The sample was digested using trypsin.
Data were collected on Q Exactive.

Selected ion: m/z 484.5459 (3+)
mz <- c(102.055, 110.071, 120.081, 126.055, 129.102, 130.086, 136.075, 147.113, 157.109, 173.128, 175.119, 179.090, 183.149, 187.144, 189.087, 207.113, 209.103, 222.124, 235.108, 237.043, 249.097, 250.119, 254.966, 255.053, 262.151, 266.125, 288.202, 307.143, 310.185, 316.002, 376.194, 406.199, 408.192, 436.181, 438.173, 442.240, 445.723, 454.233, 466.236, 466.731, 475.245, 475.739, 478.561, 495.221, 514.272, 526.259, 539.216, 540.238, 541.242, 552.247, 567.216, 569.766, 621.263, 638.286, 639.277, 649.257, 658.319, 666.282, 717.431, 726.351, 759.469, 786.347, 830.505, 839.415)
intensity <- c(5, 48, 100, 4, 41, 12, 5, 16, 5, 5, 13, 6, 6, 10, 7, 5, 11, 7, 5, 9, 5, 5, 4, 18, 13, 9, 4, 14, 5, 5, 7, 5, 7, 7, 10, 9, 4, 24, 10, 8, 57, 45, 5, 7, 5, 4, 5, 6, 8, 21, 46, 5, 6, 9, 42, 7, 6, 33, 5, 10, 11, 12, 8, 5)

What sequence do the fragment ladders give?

Precursor m/z = 484.5459, charge = 3+, neutral mass = 1450.616 Da.

y series | from C-terminus | start H2O + H+ (19.018):
y1 147.113: +128.095 = K
y2 307.143: +160.030 = C(+57.02)
y3 408.192: +101.049 = T
y4 495.221: +87.029 = S
y5 552.247: +57.026 = G
y6 639.277: +87.030 = S
y7 786.347: +147.070 = F
Going from the last y ion to the whole peptide (MH+): 665.28 = a gap, left open

Beginning at a proton (1.007), read the b ions from the N-terminus:
b2 266.125: +265.118 = a mass that would fit H + Q
b4 438.173: +172.048 = a mass that would fit D + G
b5 567.216: +129.043 = E
b6 666.282: +99.066 = V

These singly charged ions give only part of the sequence: <265.118><172.048>EVFSGSTC(cam)K.

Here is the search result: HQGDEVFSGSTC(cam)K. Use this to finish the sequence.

265.118 Da is HQ, whose residues add up to 265.117.
172.048 Da is GD, whose residues add up to 172.048.
Whole peptide: calculated 1450.615 Da, measured 1450.616.

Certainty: 0.99
Marked peaks: 102.055 = imm. E, 110.071 = imm. H, 120.081 = imm. F, 129.102 = y1-H2O, 130.086 = y1-NH3, 147.113 = y1, 189.087 = int(ST), 207.113 = int(FS-CO), 235.108 = int(FS), 249.097 = b2-NH3, 266.125 = b2, 307.143 = y2, 408.192 = y3, 438.173 = b4, 495.221 = y4, 552.247 = y5, 567.216 = b5, 621.263 = y6-H2O, 638.286 = a6, 639.277 = y6, 649.257 = b6-NH3, 666.282 = b6, 786.347 = y7